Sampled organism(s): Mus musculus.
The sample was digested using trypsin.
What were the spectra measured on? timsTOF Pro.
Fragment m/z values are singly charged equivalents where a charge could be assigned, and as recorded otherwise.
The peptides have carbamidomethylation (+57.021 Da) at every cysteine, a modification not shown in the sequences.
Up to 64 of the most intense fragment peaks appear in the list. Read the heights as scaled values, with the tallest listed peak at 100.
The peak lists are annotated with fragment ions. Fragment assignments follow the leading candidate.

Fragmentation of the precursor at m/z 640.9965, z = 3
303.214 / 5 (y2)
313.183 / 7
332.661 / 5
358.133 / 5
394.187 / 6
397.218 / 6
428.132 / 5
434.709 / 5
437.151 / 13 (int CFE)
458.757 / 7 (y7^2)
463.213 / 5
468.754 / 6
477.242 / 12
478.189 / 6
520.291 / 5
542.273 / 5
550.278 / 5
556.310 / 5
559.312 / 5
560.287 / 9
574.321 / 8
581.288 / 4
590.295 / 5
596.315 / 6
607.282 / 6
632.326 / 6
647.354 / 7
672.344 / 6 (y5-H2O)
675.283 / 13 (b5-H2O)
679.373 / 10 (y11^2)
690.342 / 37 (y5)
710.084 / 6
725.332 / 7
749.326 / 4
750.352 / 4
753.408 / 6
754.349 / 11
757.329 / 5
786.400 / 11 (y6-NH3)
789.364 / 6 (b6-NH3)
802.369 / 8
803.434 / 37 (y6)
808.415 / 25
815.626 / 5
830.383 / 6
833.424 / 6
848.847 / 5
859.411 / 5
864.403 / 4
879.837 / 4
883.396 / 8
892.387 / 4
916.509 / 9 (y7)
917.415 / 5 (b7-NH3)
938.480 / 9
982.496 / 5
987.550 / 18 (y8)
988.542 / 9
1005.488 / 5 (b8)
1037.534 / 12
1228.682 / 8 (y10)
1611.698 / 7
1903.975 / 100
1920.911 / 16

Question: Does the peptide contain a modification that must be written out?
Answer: The answer is no.

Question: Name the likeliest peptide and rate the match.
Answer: QKCFELQALLEEERK (secure, 99%)